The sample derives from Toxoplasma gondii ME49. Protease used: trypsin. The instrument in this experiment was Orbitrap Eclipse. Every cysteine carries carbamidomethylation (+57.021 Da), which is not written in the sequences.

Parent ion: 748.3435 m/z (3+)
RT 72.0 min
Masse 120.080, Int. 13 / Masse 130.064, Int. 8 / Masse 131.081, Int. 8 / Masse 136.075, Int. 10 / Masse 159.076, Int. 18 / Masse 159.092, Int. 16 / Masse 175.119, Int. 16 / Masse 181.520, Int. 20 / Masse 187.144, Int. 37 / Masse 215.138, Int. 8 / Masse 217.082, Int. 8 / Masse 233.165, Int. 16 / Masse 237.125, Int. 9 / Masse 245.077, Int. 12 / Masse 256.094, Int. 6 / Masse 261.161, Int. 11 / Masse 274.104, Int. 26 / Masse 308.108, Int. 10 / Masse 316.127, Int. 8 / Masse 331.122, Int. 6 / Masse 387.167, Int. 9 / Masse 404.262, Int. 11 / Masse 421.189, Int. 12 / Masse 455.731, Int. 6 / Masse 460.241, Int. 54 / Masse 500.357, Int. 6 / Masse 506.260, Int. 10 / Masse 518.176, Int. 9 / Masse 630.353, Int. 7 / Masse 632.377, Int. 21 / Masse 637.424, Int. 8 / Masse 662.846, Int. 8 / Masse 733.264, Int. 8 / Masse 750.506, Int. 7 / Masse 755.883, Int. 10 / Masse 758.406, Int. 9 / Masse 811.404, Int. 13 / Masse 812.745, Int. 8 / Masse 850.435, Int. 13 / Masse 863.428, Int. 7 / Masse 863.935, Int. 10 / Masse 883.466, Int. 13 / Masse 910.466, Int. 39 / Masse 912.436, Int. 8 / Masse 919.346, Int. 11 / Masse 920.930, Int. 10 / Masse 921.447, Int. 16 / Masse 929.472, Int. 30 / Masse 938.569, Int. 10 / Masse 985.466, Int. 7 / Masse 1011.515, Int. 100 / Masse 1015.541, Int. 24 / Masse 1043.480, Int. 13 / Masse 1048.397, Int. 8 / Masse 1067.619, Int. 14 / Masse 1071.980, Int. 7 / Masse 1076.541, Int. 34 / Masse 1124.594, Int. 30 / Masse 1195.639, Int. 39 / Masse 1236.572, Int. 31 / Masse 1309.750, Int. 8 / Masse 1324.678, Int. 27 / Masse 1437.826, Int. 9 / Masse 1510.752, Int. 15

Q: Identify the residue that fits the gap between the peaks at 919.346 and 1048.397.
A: The gap equals 129.051 and corresponds to glutamate (E), which has a residue mass of 129.043.

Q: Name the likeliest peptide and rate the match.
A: TGDEDSQWEAITYDEVTKR
Confidence: confident, 99%
Other candidates: none close

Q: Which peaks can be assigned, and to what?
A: [(175.119, "y1"), (404.262, "y3"), (632.377, "y5"), (910.466, "y7"), (455.731, "y7^2+"), (1011.515, "y8"), (506.260, "y8^2+"), (1124.594, "y9"), (1195.639, "y10"), (1324.678, "y11"), (662.846, "y11^2+"), (1510.752, "y12"), (755.883, "y12^2+"), (863.428, "y14^2+"), (920.930, "y15^2+"), (985.466, "y16^2+"), (159.076, "b2"), (274.104, "b3"), (518.176, "b5"), (733.264, "b7"), (919.346, "b8"), (1048.397, "b9"), (811.404, "y13-17^2+"), (912.436, "y15-17^2+"), (256.094, "b3-18"), (131.081, "a2"), (187.144, "int(IT-28)"), (215.138, "int(IT)"), (217.082, "int(DE-28)"), (245.077, "int(DE)"), (387.167, "int(WEA)"), (136.075, "immonium Y"), (159.092, "immonium W"), (863.935, "y14^2+ M+1")]